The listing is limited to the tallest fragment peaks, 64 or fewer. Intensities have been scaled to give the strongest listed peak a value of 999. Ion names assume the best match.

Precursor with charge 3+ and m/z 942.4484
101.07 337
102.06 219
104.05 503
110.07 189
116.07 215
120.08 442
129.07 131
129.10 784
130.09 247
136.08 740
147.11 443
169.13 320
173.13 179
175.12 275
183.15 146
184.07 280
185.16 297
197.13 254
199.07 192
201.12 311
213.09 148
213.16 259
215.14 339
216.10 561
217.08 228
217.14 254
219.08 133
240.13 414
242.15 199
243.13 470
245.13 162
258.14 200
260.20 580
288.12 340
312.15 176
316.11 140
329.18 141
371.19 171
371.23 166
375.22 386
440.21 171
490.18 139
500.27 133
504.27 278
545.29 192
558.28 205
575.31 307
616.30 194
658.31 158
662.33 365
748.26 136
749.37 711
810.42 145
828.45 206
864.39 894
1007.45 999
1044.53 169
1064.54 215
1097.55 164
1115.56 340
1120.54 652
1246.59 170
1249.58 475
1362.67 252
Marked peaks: y1 +K (147.11) | y2 +L (260.20) | y3 +D (375.22) | y4 +E (504.27) | y5 +A (575.31) | y6 +S (662.33) | y7 +S (749.37) | y8 +D (864.39) | b2 +EK (258.14) | b3 +I (371.23) | b4 +E (500.27) | b7 +QSL (828.45) | b9 +SE (1044.53) | b10 +A (1115.56) | b10^2 (558.28) | y1-H2O (129.10) | y1-NH3 (130.09) | b2-H2O (240.13) | b7-H2O (810.42) | b10-H2O (1097.55) | a1 (102.06) | SEA internal (288.12) | AED internal (316.11) | QSL internal (329.18) | imm. Q (101.07) | imm. M (104.05)
Interpretation: EKIEQSLSEAM(+15.99)SQLEIEDSSAEDLK (0.99)
Chemical formula: C116H193N29O50S
Theoretical neutral mass: 2824.3172 Da
Mass error: +2.2 ppm
Share of listed intensity explained: 45%
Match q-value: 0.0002
From protein: non-chaperonin molecular chaperone ATPase (hsp70-2, Q7RW06)
Position in protein: 544-568
Taxon: Neurospora crassa
Precursor neutral mass: 2824.323 Da
Order taken from the database: E1-K2, Q5-L7, S8-E9, M11-E17

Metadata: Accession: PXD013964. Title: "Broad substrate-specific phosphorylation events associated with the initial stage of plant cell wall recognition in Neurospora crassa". The sample is from Neurospora crassa. The sample: strain: FGSC 2489; genotype: wild type; medium: Vogel's salts, pre-grown on 2% sucrose; treatment: glucomannodextrins; dose: 2 mM; time: 2 minute. The protease used was trypsin. Instrument: Q Exactive.